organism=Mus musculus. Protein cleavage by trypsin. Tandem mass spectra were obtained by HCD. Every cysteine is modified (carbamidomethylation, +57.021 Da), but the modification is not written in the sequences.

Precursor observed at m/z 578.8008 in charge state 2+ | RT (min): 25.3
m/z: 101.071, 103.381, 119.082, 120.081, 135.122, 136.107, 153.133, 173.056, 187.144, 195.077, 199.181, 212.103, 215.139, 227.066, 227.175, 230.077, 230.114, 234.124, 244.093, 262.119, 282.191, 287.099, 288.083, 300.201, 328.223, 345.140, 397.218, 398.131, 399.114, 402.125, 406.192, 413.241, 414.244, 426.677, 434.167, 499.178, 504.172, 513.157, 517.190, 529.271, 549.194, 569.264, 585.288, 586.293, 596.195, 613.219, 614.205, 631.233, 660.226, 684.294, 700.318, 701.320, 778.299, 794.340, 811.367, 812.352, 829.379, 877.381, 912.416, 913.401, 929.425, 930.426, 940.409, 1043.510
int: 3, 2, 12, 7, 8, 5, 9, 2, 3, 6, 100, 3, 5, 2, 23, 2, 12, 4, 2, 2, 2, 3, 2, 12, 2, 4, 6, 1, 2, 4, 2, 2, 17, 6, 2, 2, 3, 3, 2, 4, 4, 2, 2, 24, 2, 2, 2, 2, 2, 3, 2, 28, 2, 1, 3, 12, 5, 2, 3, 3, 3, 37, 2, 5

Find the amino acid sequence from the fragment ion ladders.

Neutral mass 1155.587 Da (precursor m/z 578.8008, 2+).

Starting from water plus a proton (19.018), the y series reads from the C-terminus:
y1 153.133: +134.115 = K(+6.02)
y2 300.201: +147.068 = F
y3 414.244: +114.043 = N
y4 529.271: +115.027 = D
y5 586.293: +57.022 = G
y6 701.320: +115.027 = D
y7 829.379: +128.059 = Q
y8 930.426: +101.047 = T
y9 1043.510: +113.084 = L/I
Difference between MH+ and the last y ion: 113.08 = L/I

The b-ion series, read from the N-terminus, with a start of 1.007 (one proton):
b2 227.175: +226.168 = a mass that would fit L/I + L/I
b3 328.223: +101.048 = T

Matched to IITQDGDNFK[Label:13C(6)], 1155.587 Da calc. Note that the steps do not separate L from I.

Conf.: confident
Fragment assignments:
mz,ion
101.071,immonium Q
120.081,immonium F
135.122,y1-H2O+
136.107,y1-NH3+
153.133,y1+
173.056,DG internal
187.144,IT-CO internal
199.181,a2+
212.103,TQ-H2O internal
215.139,IT internal
227.175,b2+
230.077,DN internal
230.114,TQ internal
234.124,NF-CO internal
244.093,QD internal
262.119,NF internal
282.191,y2-H2O+
287.099,GDN internal
288.083,DGD internal
300.201,y2+
328.223,b3+
345.140,TQD internal
397.218,y3-NH3+
402.125,DGDN internal
406.192,y7-H2O++
414.244,y3+
434.167,GDNF internal
529.271,y4+
569.264,y5-NH3+
586.293,y5+
684.294,y6-NH3+
701.320,y6+
811.367,y7-H2O+
812.352,y7-NH3+
829.379,y7+
912.416,y8-H2O+
913.401,y8-NH3+
930.426,y8+
1043.510,y9+